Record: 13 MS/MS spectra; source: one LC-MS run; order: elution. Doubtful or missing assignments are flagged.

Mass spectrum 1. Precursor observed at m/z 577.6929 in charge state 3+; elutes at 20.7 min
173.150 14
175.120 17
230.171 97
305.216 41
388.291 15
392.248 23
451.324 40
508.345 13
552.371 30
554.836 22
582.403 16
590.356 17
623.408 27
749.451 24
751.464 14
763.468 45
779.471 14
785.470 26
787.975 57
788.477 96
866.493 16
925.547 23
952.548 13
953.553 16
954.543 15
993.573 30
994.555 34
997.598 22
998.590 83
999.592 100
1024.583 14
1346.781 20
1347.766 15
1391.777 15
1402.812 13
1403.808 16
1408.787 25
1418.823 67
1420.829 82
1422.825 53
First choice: [TMTpro]-K[TMTpro]GANEATK[TMTpro] (confidence 90%)
Intensity explained: 17%
Labelled peaks:
173.150 14 unknown
175.120 17 unknown
230.171 97 unknown
305.216 41 cleaved tag
388.291 15 unknown
392.248 23 unknown
451.324 40 y1
508.345 13 unknown
552.371 30 y2
554.836 22 b5++
582.403 16 unknown
590.356 17 b6++
623.408 27 y3
749.451 24 unknown
751.464 14 unknown
763.468 45 unknown
779.471 14 unknown
785.470 26 unknown
787.975 57 unknown
788.477 96 unknown
866.493 16 y5
925.547 23 unknown
952.548 13 unknown
953.553 16 unknown
954.543 15 unknown
993.573 30 unknown
994.555 34 y7
997.598 22 unknown
998.590 83 unknown
999.592 100 unknown
1024.583 14 unknown
1346.781 20 unknown
1347.766 15 unknown
1391.777 15 unknown
1402.812 13 unknown
1403.808 16 unknown
1408.787 25 unknown
1418.823 67 unknown
1420.829 82 unknown
1422.825 53 unknown

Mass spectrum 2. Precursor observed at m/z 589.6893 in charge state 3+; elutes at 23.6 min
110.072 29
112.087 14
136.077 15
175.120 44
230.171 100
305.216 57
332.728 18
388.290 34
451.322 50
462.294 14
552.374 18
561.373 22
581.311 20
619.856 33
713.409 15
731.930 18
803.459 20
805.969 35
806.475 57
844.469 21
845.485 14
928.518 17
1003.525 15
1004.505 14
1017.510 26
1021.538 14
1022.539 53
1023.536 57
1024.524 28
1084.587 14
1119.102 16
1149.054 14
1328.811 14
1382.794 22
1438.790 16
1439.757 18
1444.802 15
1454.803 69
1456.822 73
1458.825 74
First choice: [TMTpro]-AK[TMTpro]DEYTK[TMTpro] (confidence 90%)
Intensity explained: 14%
Labelled peaks:
110.072 29 unknown
112.087 14 unknown
136.077 15 imm. Y
175.120 44 unknown
230.171 100 unknown
305.216 57 cleaved tag
332.728 18 unknown
388.290 34 unknown
451.322 50 y1
462.294 14 b3++
552.374 18 y2
561.373 22 unknown
581.311 20 unknown
619.856 33 unknown
713.409 15 unknown
731.930 18 unknown
803.459 20 unknown
805.969 35 unknown
806.475 57 unknown
844.469 21 y4
845.485 14 unknown
928.518 17 unknown
1003.525 15 unknown
1004.505 14 unknown
1017.510 26 unknown
1021.538 14 unknown
1022.539 53 unknown
1023.536 57 unknown
1024.524 28 unknown
1084.587 14 unknown
1119.102 16 unknown
1149.054 14 unknown
1328.811 14 unknown
1382.794 22 unknown
1438.790 16 unknown
1439.757 18 unknown
1444.802 15 unknown
1454.803 69 unknown
1456.822 73 unknown
1458.825 74 unknown

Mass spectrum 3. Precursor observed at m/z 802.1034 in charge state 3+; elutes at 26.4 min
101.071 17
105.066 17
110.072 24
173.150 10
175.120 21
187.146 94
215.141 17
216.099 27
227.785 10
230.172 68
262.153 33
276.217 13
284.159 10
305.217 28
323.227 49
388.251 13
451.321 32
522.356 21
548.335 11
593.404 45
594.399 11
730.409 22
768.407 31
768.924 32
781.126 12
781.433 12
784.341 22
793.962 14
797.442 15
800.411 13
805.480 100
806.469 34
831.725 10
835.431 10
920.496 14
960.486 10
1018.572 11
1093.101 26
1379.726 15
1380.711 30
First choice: [TMTpro]-M[Oxidation]LGGDEEK[TMTpro]DPDAAK[TMTpro] (confidence 90%)
Intensity explained: 29%
Labelled peaks:
101.071 17 unknown
105.066 17 unknown
110.072 24 unknown
173.150 10 unknown
175.120 21 unknown
187.146 94 unknown
215.141 17 unknown
216.099 27 unknown
227.785 10 unknown
230.172 68 unknown
262.153 33 unknown
276.217 13 unknown
284.159 10 unknown
305.217 28 cleaved tag
323.227 49 unknown
388.251 13 unknown
451.321 32 y1
522.356 21 y2
548.335 11 unknown
593.404 45 y3
594.399 11 unknown
730.409 22 b5-CH4SO
768.407 31 unknown
768.924 32 unknown
781.126 12 unknown
781.433 12 unknown
784.341 22 unknown
793.962 14 unknown
797.442 15 y9-NH3++
800.411 13 b9++
805.480 100 y5
806.469 34 unknown
831.725 10 unknown
835.431 10 unknown
920.496 14 y6
960.486 10 unknown
1018.572 11 unknown
1093.101 26 unknown
1379.726 15 unknown
1380.711 30 unknown

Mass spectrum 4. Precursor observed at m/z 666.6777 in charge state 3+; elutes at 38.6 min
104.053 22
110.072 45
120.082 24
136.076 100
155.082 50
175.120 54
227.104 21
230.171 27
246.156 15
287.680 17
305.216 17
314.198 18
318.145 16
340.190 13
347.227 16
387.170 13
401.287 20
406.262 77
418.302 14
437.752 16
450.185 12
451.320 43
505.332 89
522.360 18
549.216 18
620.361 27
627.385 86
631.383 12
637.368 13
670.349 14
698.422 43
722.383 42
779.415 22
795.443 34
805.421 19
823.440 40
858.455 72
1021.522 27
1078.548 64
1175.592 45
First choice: [TMTpro]-TVC[Carbamidomethyl]GTPGYC[Carbamidomethyl]APEILR (confidence 99%)
Intensity explained: 73%
Labelled peaks:
104.053 22 unknown
110.072 45 unknown
120.082 24 unknown
136.076 100 imm. Y
155.082 50 int(PG)
175.120 54 y1
227.104 21 int(PE)
230.171 27 unknown
246.156 15 unknown
287.680 17 unknown
305.216 17 cleaved tag
314.198 18 y5++
318.145 16 int(PGY)
340.190 13 int(PEI)
347.227 16 unknown
387.170 13 unknown
401.287 20 y3
406.262 77 b1
418.302 14 unknown
437.752 16 unknown
450.185 12 unknown
451.320 43 unknown
505.332 89 b2
522.360 18 unknown
549.216 18 int(PGYC[Carbamidomethyl]A)
620.361 27 unknown
627.385 86 y5
631.383 12 unknown
637.368 13 a3
670.349 14 unknown
698.422 43 y6
722.383 42 b4
779.415 22 unknown
795.443 34 a5
805.421 19 b5-H2O
823.440 40 b5
858.455 72 y7
1021.522 27 y8
1078.548 64 y9
1175.592 45 y10

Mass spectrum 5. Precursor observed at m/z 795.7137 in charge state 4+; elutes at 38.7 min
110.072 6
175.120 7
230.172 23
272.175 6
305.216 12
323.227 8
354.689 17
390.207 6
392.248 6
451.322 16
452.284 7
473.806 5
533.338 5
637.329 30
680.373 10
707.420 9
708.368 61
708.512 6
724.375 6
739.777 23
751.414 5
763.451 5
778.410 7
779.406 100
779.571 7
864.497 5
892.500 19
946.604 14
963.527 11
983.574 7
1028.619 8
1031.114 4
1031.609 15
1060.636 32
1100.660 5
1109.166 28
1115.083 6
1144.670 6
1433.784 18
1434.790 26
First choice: [TMTpro]-SMGGAAIAPPTSLVEK[TMTpro]DK[TMTpro]ELPR (confidence 90%)
Intensity explained: 67%
Labelled peaks:
110.072 6 unknown
175.120 7 y1
230.172 23 unknown
272.175 6 y2
305.216 12 cleaved tag
323.227 8 unknown
354.689 17 unknown
390.207 6 unknown
392.248 6 b1
451.322 16 unknown
452.284 7 unknown
473.806 5 y5++
533.338 5 unknown
637.329 30 b4
680.373 10 a5
707.420 9 y13+++
708.368 61 b5
708.512 6 unknown
724.375 6 unknown
739.777 23 y14+++
751.414 5 a6
763.451 5 y15+++
778.410 7 unknown
779.406 100 b6
779.571 7 unknown
864.497 5 a7
892.500 19 b7
946.604 14 y5
963.527 11 b8
983.574 7 unknown
1028.619 8 unknown
1031.114 4 unknown
1031.609 15 unknown
1060.636 32 y13++
1100.660 5 y14-NH3++
1109.166 28 y14++
1115.083 6 unknown
1144.670 6 y15++
1433.784 18 unknown
1434.790 26 unknown

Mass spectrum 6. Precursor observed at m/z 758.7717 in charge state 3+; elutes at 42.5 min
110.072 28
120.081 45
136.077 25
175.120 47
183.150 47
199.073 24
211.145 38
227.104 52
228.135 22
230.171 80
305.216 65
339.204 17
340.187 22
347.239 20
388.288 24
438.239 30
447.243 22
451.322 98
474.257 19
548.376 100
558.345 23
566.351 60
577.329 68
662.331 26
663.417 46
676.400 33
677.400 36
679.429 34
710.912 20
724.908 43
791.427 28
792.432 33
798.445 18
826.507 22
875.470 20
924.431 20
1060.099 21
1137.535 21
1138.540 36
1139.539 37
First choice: [TMTpro]-K[TMTpro]YGASFGEFIDK[TMTpro] (confidence 90%)
Intensity explained: 29%
Labelled peaks:
110.072 28 unknown
120.081 45 imm. F
136.077 25 imm. Y
175.120 47 unknown
183.150 47 unknown
199.073 24 unknown
211.145 38 unknown
227.104 52 unknown
228.135 22 unknown
230.171 80 unknown
305.216 65 cleaved tag
339.204 17 unknown
340.187 22 unknown
347.239 20 unknown
388.288 24 unknown
438.239 30 unknown
447.243 22 unknown
451.322 98 y1
474.257 19 unknown
548.376 100 unknown
558.345 23 b5++
566.351 60 y2
577.329 68 unknown
662.331 26 unknown
663.417 46 unknown
676.400 33 unknown
677.400 36 unknown
679.429 34 y3
710.912 20 unknown
724.908 43 b8++
791.427 28 unknown
792.432 33 unknown
798.445 18 b9++
826.507 22 y4
875.470 20 unknown
924.431 20 unknown
1060.099 21 unknown
1137.535 21 unknown
1138.540 36 unknown
1139.539 37 unknown

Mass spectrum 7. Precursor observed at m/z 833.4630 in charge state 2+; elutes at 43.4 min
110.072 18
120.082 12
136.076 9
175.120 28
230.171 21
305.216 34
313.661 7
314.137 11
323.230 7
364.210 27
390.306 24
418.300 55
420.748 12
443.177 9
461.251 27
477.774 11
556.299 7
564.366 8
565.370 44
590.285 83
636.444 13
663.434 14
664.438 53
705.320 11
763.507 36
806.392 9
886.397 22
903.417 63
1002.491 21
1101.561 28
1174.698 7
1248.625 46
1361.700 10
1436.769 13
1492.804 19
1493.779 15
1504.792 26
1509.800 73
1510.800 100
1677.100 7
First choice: [TMTpro]-LFVVPTDESQAR (confidence 99%)
Intensity explained: 60%
Labelled peaks:
110.072 18 unknown
120.082 12 imm. F
136.076 9 unknown
175.120 28 y1
230.171 21 unknown
305.216 34 cleaved tag
313.661 7 unknown
314.137 11 int(PTD)
323.230 7 unknown
364.210 27 unknown
390.306 24 a1
418.300 55 b1
420.748 12 unknown
443.177 9 int(PTDE)
461.251 27 y4
477.774 11 unknown
556.299 7 unknown
564.366 8 unknown
565.370 44 b2
590.285 83 y5
636.444 13 a3
663.434 14 unknown
664.438 53 b3
705.320 11 y6
763.507 36 b4
806.392 9 unknown
886.397 22 y8-NH3
903.417 63 y8
1002.491 21 y9
1101.561 28 y10
1174.698 7 unknown
1248.625 46 y11
1361.700 10 unknown
1436.769 13 unknown
1492.804 19 unknown
1493.779 15 unknown
1504.792 26 unknown
1509.800 73 unknown
1510.800 100 unknown
1677.100 7 unknown

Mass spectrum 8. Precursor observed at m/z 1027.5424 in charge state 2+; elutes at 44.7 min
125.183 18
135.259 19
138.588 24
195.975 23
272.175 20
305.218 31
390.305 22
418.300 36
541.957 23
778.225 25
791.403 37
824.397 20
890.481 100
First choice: [TMTpro]-LQC[Carbamidomethyl]PFVDVPTGTYPR (confidence 90%)
Intensity explained: 54%
Labelled peaks:
125.183 18 unknown
135.259 19 unknown
138.588 24 unknown
195.975 23 unknown
272.175 20 y2
305.218 31 unknown
390.305 22 a1
418.300 36 b1
541.957 23 unknown
778.225 25 unknown
791.403 37 y7
824.397 20 unknown
890.481 100 y8

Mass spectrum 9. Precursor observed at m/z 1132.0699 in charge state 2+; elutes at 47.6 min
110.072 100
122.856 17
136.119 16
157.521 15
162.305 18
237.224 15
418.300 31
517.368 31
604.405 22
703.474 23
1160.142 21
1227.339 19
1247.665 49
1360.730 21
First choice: [TMTpro]-IVSVGDDQEIHVYDC[Carbamidomethyl]PI (confidence 90%)
Intensity explained: 70%
Labelled peaks:
110.072 100 imm. H
122.856 17 unknown
136.119 16 unknown
157.521 15 unknown
162.305 18 unknown
237.224 15 unknown
418.300 31 b1
517.368 31 b2
604.405 22 b3
703.474 23 b4
1160.142 21 unknown
1227.339 19 unknown
1247.665 49 b9
1360.730 21 b10

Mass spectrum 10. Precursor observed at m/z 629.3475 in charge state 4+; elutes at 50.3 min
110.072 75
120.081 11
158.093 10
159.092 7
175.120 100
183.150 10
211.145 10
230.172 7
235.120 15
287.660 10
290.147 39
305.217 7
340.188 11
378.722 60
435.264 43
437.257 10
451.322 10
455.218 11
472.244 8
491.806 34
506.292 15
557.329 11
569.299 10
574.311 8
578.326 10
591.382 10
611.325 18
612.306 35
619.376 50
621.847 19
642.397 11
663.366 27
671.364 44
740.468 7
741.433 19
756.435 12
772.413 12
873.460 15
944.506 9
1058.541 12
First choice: [TMTpro]-NSLHLLMETLNATTPHYVR (confidence 99%)
Intensity explained: 72%
Labelled peaks:
110.072 75 imm. H
120.081 11 unknown
158.093 10 y1-NH3
159.092 7 unknown
175.120 100 y1
183.150 10 unknown
211.145 10 unknown
230.172 7 unknown
235.120 15 int(PH)
287.660 10 y4++
290.147 39 unknown
305.217 7 cleaved tag
340.188 11 unknown
378.722 60 b4++
435.264 43 b5++
437.257 10 y3
451.322 10 unknown
455.218 11 unknown
472.244 8 unknown
491.806 34 b6++
506.292 15 b2
557.329 11 b7++
569.299 10 unknown
574.311 8 y4
578.326 10 unknown
591.382 10 a3
611.325 18 unknown
612.306 35 unknown
619.376 50 b3
621.847 19 b8++
642.397 11 unknown
663.366 27 b9-H2O++
671.364 44 y5
740.468 7 unknown
741.433 19 unknown
756.435 12 b4
772.413 12 y6
873.460 15 y7
944.506 9 y8
1058.541 12 y9

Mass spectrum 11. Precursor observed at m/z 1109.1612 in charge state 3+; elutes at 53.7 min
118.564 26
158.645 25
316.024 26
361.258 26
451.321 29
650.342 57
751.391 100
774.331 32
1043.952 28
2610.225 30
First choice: [TMTpro]-STRPFSGFDPDDMDVDEDEDPFGAFGR (confidence 60%) / something unlisted (confidence 40%)
Labelled peaks:
118.564 26 unknown
158.645 25 unknown
316.024 26 unknown
361.258 26 unknown
451.321 29 unknown
650.342 57 b9++
751.391 100 y7
774.331 32 unknown
1043.952 28 b16++
2610.225 30 unknown

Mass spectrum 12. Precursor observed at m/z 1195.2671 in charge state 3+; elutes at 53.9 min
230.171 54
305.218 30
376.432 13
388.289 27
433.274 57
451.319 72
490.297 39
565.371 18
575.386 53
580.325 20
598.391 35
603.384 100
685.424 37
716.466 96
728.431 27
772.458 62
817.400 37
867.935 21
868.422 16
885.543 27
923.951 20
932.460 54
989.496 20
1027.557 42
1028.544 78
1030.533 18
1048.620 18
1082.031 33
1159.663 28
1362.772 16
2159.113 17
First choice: [TMTpro]-LLDRNQDETEDTELQGMNEYLSSFK[TMTpro] (confidence 90%)
Intensity explained: 39%
Labelled peaks:
230.171 54 unknown
305.218 30 cleaved tag
376.432 13 unknown
388.289 27 unknown
433.274 57 unknown
451.319 72 y1
490.297 39 unknown
565.371 18 unknown
575.386 53 unknown
580.325 20 b7++
598.391 35 y2
603.384 100 unknown
685.424 37 y3
716.466 96 unknown
728.431 27 unknown
772.458 62 y4
817.400 37 b11++
867.935 21 b12++
868.422 16 unknown
885.543 27 y5
923.951 20 b13-NH3++
932.460 54 b13++
989.496 20 unknown
1027.557 42 unknown
1028.544 78 unknown
1030.533 18 unknown
1048.620 18 y6
1082.031 33 unknown
1159.663 28 b7
1362.772 16 unknown
2159.113 17 unknown

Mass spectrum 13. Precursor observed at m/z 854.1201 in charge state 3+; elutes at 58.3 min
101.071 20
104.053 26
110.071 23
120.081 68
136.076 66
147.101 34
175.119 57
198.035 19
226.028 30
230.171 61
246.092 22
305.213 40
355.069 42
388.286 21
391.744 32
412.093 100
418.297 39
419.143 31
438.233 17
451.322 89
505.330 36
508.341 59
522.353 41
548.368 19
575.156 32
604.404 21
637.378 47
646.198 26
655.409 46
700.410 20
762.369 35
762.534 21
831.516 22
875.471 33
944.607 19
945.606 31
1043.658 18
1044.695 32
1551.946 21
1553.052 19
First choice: [TMTpro]-DPMNLFAFGDVDGAGINAK[TMTpro] (confidence 60%) / [TMTpro]-ISGGETLHRNSRHWAGHGQR (confidence 10%) / something unlisted (confidence 30%)
Labelled peaks (best match):
101.071 20 unknown
104.053 26 imm. M
110.071 23 unknown
120.081 68 imm. F
136.076 66 unknown
147.101 34 unknown
175.119 57 unknown
198.035 19 unknown
226.028 30 unknown
230.171 61 unknown
246.092 22 unknown
305.213 40 cleaved tag
355.069 42 unknown
388.286 21 unknown
391.744 32 unknown
412.093 100 unknown
418.297 39 unknown
419.143 31 unknown
438.233 17 unknown
451.322 89 y1
505.330 36 y2-NH3
508.341 59 unknown
522.353 41 y2
548.368 19 unknown
575.156 32 unknown
604.404 21 unknown
637.378 47 unknown
646.198 26 unknown
655.409 46 unknown
700.410 20 unknown
762.369 35 b4
762.534 21 unknown
831.516 22 unknown
875.471 33 b5
944.607 19 unknown
945.606 31 unknown
1043.658 18 unknown
1044.695 32 unknown
1551.946 21 unknown
1553.052 19 unknown

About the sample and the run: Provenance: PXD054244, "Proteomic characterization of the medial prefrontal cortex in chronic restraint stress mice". The sample analysed here came from Mus musculus. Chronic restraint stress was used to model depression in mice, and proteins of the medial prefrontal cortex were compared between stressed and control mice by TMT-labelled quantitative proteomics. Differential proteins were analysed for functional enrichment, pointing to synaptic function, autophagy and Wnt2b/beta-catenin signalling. Conditions of this sample: material: medial prefrontal cortex. Protease used: trypsin. Instrument of acquisition: Orbitrap Fusion Lumos.